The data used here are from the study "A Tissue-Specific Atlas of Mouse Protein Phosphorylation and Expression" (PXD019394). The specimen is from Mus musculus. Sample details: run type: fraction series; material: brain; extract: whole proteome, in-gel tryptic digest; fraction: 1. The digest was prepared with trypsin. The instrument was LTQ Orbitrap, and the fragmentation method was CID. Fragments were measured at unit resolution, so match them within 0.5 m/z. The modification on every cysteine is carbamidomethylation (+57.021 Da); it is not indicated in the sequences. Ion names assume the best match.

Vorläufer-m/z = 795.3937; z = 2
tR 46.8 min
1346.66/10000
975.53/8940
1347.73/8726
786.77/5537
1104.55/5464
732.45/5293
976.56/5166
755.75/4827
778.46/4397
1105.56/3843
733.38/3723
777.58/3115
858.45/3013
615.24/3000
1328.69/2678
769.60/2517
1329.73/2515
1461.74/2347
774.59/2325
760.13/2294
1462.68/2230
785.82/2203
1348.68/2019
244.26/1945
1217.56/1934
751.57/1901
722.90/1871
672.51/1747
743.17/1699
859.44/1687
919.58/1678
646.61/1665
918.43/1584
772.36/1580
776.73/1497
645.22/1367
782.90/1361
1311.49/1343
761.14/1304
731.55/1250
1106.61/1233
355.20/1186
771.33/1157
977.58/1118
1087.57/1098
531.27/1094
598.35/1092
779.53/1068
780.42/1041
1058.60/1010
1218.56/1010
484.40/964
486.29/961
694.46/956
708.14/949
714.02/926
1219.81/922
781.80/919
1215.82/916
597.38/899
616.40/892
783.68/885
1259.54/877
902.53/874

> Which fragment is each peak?
y2 or b2 = 244.26 | b3-H2O = 355.20 | b4 = 486.29 | y5 = 531.27 | b5-H2O = 597.38 | b5-NH3 = 598.35 | b5 = 615.24 | b5 M+1 = 616.40 | b6 = 672.51 | y13++ = 731.55 | y7 = 732.45 | prec-H2O++ = 786.77 | b7 = 858.45 | b7 M+1 = 859.44 | y8 = 918.43 | y9 = 975.53 | y9 M+1 = 976.56 | y10-NH3 = 1087.57 | y10 = 1104.55 | y10 M+1 = 1105.56 | y11 = 1217.56 | y11 M+1 = 1218.56 | b12-H2O or y12-H2O = 1328.69 | y12 = 1346.66 | y12 M+1 = 1347.73 | y13 = 1461.74 | y13 M+1 = 1462.68

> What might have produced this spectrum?
  KDEIEGWSNSSLPK, 0.99

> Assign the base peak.
m/z 1346.66, ion y12, the last 12 residues (EIEGWSNSSLPK), charge 1+.

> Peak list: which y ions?
y5, y7, y8, y9, y10, y11, y12 and y13.